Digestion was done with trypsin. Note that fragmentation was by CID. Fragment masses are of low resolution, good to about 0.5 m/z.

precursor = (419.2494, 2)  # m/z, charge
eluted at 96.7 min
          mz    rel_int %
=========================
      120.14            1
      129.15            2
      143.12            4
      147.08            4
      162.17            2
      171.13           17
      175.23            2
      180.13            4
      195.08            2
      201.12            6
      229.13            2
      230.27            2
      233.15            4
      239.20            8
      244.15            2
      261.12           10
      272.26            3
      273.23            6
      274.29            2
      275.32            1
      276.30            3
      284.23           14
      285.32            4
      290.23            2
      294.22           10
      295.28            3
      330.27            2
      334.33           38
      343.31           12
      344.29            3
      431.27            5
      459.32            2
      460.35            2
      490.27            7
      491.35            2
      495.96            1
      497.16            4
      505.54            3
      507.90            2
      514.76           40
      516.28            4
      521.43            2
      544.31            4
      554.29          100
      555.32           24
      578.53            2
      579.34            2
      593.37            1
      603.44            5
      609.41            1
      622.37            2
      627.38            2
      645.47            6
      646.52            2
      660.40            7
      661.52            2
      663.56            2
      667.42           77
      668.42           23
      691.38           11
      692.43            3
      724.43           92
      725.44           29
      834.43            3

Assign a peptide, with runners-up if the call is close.
LGLFLM[Oxidation]K
Chance of being right: 0.99
Runners-up: n/a

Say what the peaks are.
  147.08 y1
  294.22 y2
  554.29 y4
  667.42 y5
  334.33 y5++
  724.43 y6
  171.13 b2
  284.23 b3
  431.27 b4
  544.31 b5
  691.38 b6
  129.15 y1-H2O
  143.12 a2
  120.14 imm F
  555.32 y4 isotope
  668.42 y5 isotope
  692.43 b6 isotope
  725.44 y6 isotope

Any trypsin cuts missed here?
Missed cleavages: none.